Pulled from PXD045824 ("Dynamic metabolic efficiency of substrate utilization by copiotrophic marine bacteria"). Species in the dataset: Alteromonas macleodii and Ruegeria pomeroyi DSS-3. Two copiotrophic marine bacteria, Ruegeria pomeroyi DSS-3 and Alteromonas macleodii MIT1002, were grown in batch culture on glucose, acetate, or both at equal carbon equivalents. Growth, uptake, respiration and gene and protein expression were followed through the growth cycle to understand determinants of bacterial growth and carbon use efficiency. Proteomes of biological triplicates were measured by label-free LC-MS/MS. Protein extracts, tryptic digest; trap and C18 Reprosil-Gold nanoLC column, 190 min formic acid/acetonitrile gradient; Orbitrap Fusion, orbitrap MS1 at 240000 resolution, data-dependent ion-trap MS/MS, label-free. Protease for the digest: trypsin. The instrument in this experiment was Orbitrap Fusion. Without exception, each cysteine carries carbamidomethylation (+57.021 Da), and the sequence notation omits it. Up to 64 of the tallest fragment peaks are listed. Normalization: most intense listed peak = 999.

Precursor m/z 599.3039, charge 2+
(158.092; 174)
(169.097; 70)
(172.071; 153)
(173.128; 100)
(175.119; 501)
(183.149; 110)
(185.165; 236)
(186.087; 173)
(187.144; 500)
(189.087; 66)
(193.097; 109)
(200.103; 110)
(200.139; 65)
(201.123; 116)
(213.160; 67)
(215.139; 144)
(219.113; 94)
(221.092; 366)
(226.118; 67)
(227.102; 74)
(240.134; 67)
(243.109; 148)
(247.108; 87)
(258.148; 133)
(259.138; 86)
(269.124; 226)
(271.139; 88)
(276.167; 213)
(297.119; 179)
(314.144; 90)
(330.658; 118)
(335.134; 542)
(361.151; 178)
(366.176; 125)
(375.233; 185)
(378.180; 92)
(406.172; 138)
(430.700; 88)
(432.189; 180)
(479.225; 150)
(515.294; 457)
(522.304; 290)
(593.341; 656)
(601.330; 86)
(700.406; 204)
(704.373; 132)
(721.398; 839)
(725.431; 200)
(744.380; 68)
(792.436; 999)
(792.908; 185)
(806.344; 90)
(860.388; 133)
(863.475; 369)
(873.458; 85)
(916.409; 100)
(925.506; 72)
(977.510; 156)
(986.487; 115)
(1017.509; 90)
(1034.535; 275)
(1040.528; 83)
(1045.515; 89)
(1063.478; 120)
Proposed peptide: YGNAAQAFVTR
Estimated confidence: 0.99
Modifications: none
Calculated monoisotopic mass: 1196.5938 Da
Organism: Ruegeria pomeroyi
Precursor neutral mass: 1196.593 Da
Explained peaks: 158.092 -> y(1)-NH3, 172.071 -> GN internal, 173.128 -> VT-CO internal, 175.119 -> y(1), 186.087 -> NA internal, 193.097 -> a(2), 200.103 -> AQ internal, 201.123 -> VT internal, 219.113 -> AF internal, 221.092 -> b(2), 243.109 -> GNA internal, 259.138 -> y(2)-NH3, 271.139 -> AAQ internal, 276.167 -> y(2), 314.144 -> GNAA internal, 335.134 -> b(3), 375.233 -> y(3), 378.180 -> a(4), 406.172 -> b(4), 522.304 -> y(4), 593.341 -> y(5), 704.373 -> y(6)-NH3, 721.398 -> y(6), 792.436 -> y(7), 806.344 -> b(8)-NH3, 863.475 -> y(8), 977.510 -> y(9), 1017.509 -> y(10)-NH3, 1034.535 -> y(10)